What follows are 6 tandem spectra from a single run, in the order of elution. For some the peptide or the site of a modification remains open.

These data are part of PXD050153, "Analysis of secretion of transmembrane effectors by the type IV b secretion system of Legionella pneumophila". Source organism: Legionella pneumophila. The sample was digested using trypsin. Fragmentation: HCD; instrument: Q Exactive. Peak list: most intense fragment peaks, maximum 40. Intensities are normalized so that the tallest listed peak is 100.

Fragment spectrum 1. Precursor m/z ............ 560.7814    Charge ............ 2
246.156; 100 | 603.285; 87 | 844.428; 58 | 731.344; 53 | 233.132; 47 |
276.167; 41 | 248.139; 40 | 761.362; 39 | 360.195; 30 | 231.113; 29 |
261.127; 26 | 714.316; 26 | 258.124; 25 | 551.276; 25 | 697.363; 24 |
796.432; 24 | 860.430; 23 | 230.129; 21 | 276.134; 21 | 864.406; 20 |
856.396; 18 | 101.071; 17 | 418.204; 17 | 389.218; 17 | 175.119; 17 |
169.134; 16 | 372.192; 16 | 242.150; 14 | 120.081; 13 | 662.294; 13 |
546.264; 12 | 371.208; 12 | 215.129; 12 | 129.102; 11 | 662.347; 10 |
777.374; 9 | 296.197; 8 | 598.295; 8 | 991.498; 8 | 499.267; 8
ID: QFLQGQGDAR at M+1
Reliability: 90%
Fragment assignments:
- 101.071: a1
- 120.081: imm(F)
- 175.119: y1
- 242.150: int LQ
- 246.156: y2
- 248.139: a2
- 258.124: b2-H2O
- 276.134: b2
- 371.208: b3-H2O
- 372.192: b3-NH3
- 389.218: b3
- 418.204: y4
- 499.267: b4-H2O
- 546.264: y5
- 551.276: prec-H2O²⁺
- 603.285: y6
- 714.316: y7-NH3
- 731.344: y7
- 844.428: y8
- 856.396: b8-H2O
- 991.498: y9

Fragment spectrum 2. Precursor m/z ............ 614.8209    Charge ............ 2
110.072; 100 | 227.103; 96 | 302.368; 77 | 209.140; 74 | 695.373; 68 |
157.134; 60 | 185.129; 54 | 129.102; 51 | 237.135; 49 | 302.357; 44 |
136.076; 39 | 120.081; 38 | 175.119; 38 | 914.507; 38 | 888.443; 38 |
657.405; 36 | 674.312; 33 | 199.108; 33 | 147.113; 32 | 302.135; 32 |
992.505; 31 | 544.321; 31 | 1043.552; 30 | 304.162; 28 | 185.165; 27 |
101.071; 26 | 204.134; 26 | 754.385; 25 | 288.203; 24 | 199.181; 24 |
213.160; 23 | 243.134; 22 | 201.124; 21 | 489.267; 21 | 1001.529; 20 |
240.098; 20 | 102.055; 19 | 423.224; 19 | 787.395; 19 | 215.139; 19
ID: HVEFQVLGDGK
Reliability: 70%
Fragment assignments:
- 101.071: imm(Q)
- 102.055: imm(E)
- 110.072: imm(H)
- 120.081: imm(F)
- 129.102: y1-H2O
- 147.113: y1
- 204.134: y2
- 209.140: a2
- 237.135: b2
- 302.135: y3-NH3
- 489.267: y5
- 992.505: y9

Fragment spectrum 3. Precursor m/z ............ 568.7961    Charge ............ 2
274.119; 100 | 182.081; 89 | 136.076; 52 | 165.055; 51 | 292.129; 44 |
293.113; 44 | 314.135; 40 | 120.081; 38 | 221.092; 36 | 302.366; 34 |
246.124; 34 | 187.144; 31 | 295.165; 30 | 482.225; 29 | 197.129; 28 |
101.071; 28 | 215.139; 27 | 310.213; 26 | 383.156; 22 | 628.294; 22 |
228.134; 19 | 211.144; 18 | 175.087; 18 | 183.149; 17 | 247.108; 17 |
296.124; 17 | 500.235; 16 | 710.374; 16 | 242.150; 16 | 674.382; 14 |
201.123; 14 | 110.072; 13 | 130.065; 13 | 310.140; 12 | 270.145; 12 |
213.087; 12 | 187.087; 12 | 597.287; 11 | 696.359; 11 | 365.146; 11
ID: no reliable match

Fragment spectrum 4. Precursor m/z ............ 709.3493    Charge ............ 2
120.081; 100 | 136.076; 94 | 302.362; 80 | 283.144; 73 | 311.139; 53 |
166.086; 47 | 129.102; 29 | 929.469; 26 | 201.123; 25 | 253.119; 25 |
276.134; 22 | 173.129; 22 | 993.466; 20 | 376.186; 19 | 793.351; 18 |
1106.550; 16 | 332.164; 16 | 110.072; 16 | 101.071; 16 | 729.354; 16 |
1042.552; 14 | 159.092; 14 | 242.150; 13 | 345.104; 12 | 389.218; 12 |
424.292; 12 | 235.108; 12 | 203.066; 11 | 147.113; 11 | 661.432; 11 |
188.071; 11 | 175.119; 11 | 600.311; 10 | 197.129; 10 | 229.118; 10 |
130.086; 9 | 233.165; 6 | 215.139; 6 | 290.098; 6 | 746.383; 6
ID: unidentified

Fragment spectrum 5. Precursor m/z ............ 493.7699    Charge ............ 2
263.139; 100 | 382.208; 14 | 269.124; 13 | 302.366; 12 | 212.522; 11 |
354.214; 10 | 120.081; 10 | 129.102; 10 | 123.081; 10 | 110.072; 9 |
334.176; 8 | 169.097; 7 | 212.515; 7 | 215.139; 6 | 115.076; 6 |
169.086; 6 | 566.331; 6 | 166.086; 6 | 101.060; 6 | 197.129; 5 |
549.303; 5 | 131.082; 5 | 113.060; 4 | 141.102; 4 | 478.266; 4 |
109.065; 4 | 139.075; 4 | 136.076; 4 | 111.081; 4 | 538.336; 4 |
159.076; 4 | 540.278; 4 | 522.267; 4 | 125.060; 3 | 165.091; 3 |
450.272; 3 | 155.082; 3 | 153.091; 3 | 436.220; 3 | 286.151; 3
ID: unassigned

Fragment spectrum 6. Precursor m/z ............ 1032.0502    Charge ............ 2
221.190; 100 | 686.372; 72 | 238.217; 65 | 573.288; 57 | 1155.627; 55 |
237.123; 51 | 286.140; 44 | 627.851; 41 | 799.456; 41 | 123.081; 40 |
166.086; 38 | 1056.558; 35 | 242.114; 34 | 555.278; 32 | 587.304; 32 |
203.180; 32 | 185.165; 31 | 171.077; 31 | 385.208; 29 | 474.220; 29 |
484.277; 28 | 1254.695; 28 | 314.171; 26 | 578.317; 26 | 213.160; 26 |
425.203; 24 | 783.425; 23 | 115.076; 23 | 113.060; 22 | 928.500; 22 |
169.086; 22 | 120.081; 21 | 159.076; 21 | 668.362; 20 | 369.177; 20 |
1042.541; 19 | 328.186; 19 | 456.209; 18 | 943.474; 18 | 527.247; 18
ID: unidentified